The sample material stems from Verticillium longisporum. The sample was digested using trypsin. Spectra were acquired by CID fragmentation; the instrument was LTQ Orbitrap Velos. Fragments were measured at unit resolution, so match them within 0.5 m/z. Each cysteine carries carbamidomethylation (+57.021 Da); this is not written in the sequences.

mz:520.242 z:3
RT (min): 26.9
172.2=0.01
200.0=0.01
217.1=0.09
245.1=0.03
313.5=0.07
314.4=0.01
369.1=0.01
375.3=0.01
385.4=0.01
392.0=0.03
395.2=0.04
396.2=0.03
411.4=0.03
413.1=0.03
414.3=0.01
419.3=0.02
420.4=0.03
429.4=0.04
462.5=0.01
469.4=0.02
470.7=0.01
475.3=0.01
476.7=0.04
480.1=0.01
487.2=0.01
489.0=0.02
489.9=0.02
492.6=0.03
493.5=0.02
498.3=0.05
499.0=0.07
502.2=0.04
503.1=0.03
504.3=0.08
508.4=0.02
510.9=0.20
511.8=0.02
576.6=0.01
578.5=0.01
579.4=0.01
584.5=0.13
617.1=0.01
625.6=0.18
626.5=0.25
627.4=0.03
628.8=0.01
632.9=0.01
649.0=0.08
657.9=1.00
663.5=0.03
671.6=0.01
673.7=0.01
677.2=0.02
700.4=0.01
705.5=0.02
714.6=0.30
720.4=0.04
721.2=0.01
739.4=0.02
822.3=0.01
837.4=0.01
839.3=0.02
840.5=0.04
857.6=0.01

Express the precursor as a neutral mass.
1557.704 Da, found by subtracting 1.00728 from the m/z and multiplying the difference by 3.

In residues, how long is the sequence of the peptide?
Peptide length = 13 residues.

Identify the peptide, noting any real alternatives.
#1 MIM[Oxidation]YFHGSNSVTR, probability 99%

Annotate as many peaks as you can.
217.1 a2, 245.1 b2, 392.0 b3, 429.4 y8++, 584.5 y10++, 649.0 y11-H2O++, 657.9 y11++, 663.5 y6, 714.6 y12++, 720.4 y7, 721.2 y7 isotope, 839.3 b6

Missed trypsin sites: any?
Zero.

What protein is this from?
Uncharacterized protein (BN1723_015460, A0A0G4MXQ7), residues 446 to 458; the same sequence is also encoded elsewhere (other genes: 3).

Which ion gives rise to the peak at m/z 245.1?
The peak at m/z 245.1 is b2: the first 2 residues (MI), charge 1+.

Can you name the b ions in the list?
b2, b3 and b6.